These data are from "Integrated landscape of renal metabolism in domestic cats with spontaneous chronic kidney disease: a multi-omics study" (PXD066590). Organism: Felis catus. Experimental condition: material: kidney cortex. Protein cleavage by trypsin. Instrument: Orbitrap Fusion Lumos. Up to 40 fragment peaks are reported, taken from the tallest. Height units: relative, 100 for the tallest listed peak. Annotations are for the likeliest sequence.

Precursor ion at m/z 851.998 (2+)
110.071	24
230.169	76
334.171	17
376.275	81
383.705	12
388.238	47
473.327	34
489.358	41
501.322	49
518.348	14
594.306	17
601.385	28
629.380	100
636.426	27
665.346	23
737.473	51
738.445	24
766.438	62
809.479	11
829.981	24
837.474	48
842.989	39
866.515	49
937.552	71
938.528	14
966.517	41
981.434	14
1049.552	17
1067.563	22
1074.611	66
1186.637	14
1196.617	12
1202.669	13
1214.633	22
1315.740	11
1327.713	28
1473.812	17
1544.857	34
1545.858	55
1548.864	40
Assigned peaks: 376.275 (y1), 489.358 (y2), 636.426 (y3), 737.473 (y4), 866.515 (y5), 937.552 (y6), 1074.611 (y7), 1202.669 (y8), 1315.740 (y9), 388.238 (b2), 501.322 (b3), 629.380 (b4), 766.438 (b5), 837.474 (b6), 966.517 (b7), 1067.563 (b8), 1214.633 (b9), 1327.713 (b10), 1049.552 (b8-H2O), 1196.617 (b9-H2O), 473.327 (a3), 601.385 (a4), 738.445 (a5), 809.479 (a6), 938.528 (a7), 1186.637 (a9), 842.989 (prec-H2O^2), 110.071 (H immonium), 230.169 (intact tag)
Call: (tmt)-GTLQHAETFLK(tmt)
P(correct): 99%
Alternative assignments: none in contention
Mods: a TMT 6/10/11-plex tag on the N-terminus and a TMT 6/10/11-plex tag on K11
Formula: C72[13C]8H129N17[15N]2O21
Calculated monoisotopic mass: 1701.9820 Da
Matched intensity: 81%
Cleavages seen: 9 of 10
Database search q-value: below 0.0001
Source protein: Cystathionine gamma-lyase (CTH, A0ABI7Y2U1)
Organism: Felis catus
Order not fixed by the main ion series: G1-T2